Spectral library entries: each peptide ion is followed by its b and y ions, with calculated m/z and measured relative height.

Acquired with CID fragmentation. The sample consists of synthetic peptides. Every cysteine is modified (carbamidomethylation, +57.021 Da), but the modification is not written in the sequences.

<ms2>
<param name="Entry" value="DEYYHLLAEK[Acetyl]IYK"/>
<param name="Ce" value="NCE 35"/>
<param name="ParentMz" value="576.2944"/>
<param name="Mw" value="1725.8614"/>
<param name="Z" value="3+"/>
<mz>245.077 310.176 361.708 397.226 408.140 411.177 423.260 453.768 467.719 503.237 567.759 593.366 652.812 660.372 709.354 722.408 741.903 790.885 793.445 821.346 906.529 934.430 1005.468 1019.614</mz>
<intensity>11 5 1 3 3 2 3 12 7 4 3 4 5 19 7 6 100 6 18 3 2 3 2 1</intensity>
<assignment>"b2" "y2" "y5++" "y6++" "b3" "b6++" "y3" "y7++" "b7++" "b8++" "b9++" "y4" "b10++" "y10++" "b11++" "y5" "y11++" "b12++" "y6" "b6" "y7" "b7" "b8" "y8"</assignment>
</ms2>

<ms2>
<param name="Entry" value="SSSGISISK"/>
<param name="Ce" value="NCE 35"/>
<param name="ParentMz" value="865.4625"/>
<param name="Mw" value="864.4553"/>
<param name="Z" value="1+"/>
<mz>319.125 347.229 432.209 434.261 519.241 547.345 604.366 632.325 691.398 719.357 778.430</mz>
<intensity>3 23 17 100 21 9 53 19 60 15 7</intensity>
<assignment>"b4" "y3" "b5" "y4" "b6" "y5" "y6" "b7" "y7" "b8" "y8"</assignment>
</ms2>

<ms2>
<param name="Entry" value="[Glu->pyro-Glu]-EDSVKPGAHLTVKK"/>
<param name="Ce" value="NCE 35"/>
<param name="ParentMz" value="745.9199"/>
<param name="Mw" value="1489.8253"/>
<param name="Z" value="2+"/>
<mz>275.208 374.276 398.756 413.167 427.266 452.220 475.324 475.793 508.762 539.840 541.262 559.285 588.408 589.374 608.820 632.890 638.314 672.867 690.404 695.336 725.467 796.504 903.432 950.578 1016.516 1078.673 1117.564 1216.632 1344.727</mz>
<intensity>5 2 16 5 3 13 8 19 5 18 5 2 10 8 6 16 22 26 3 9 9 14 3 100 7 4 3 14 5</intensity>
<assignment>"y2" "y3" "y7++" "b4" "y8++" "b9++" "y4" "y9++" "b10++" "y10++" "b5" "b11++" "y5" "y11++" "b12++" "y12++" "b6" "b13++" "y13++" "b7" "y6" "y7" "b9" "y9" "b10" "y10" "b11" "b12" "b13"</assignment>
</ms2>

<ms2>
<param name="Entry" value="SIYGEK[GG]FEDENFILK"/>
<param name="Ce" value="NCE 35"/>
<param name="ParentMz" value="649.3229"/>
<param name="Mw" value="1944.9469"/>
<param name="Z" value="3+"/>
<mz>201.123 260.197 364.187 373.281 439.735 504.256 520.349 534.753 550.251 577.790 592.267 634.392 698.859 763.435 792.389 843.886 873.423 878.462 900.428 1007.504</mz>
<intensity>5 1 2 1 1 1 2 2 1 4 5 3 3 4 21 2 100 5 2 1</intensity>
<assignment>"b2" "y2" "b3" "y3" "y7++" "y8++" "y4" "b8++" "b5" "y9++" "b9++" "y5" "y10++" "y6" "b6" "b13++" "y13++" "y7" "b14++" "y8"</assignment>
</ms2>